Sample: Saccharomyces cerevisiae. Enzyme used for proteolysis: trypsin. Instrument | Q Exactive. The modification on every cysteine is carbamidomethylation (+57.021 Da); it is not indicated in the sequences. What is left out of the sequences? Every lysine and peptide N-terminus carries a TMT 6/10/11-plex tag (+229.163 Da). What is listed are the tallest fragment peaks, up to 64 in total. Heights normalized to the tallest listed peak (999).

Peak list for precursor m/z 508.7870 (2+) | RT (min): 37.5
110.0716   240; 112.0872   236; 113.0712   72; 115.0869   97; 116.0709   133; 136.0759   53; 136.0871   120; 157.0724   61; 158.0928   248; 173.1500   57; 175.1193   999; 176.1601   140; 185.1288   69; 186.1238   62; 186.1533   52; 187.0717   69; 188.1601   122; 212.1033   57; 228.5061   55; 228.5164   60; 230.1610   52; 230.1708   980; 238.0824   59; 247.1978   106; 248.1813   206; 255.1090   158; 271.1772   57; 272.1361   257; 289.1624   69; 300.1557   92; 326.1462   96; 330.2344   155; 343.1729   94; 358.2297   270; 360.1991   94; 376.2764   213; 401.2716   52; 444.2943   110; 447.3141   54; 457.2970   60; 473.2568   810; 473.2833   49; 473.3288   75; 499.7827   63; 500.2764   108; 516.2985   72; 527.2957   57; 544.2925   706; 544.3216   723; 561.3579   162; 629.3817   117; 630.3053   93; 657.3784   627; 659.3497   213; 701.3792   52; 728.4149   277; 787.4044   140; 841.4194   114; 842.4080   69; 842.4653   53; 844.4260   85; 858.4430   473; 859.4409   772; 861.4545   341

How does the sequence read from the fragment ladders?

The neutral mass is 1015.559 Da for the 2+ precursor at m/z 508.7870.

y ions: C-terminus first, starting mass water plus a proton (19.018):
y1 175.1193: +156.1015 = R
y2 289.1624: +114.0431 = N
y3 360.1991: +71.0367 = A
y4 473.2833: +113.0842 = L/I
y5 544.3216: +71.0383 = A
y6 659.3497: +115.0281 = D
Subtracting the last y ion from MH+: 357.22 = Q with the terminal +229.16

Starting from a proton (1.007), the b series reads from the N-terminus:
b1 358.2297: +357.2224 = Q with the terminal +229.16
b2 473.2568: +115.0271 = D
b3 544.2925: +71.0357 = A
b4 657.3784: +113.0859 = L/I
b5 728.4149: +71.0365 = A
b6 842.4653: +114.0504 = N
Delta (MH+ - H2O - last b): 156.09 = R

matched_peptide = QDALANR; calculated_mass = 1015.561 Da. The steps do not tell L from I, so the letters chosen there are not shown by the ladders.

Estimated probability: 99%
Matched peaks:
m/z 175.1193: y1+
m/z 230.1708: whole tag
m/z 473.2568: b2+
m/z 544.3216: y5+
m/z 544.2925: b3+
m/z 657.3784: b4+
m/z 728.4149: b5+
m/z 358.2297: b1+
m/z 272.1361: y2-NH3+
m/z 158.0928: y1-NH3+
m/z 112.0872: imm. R-NH3
m/z 659.3497: y6+
m/z 330.2344: a1+
m/z 629.3817: a4+
m/z 500.2764: precursor-NH3++
m/z 343.1729: y3-NH3+
m/z 360.1991: y3+
m/z 300.1557: int(DAL)
m/z 516.2985: a3+
m/z 185.1288: int(AL)
m/z 187.0717: int(DA)
m/z 289.1624: y2+
m/z 499.7827: precursor-H2O++
m/z 527.2957: y5-NH3+
m/z 842.4653: b6+
m/z 473.2833: y4+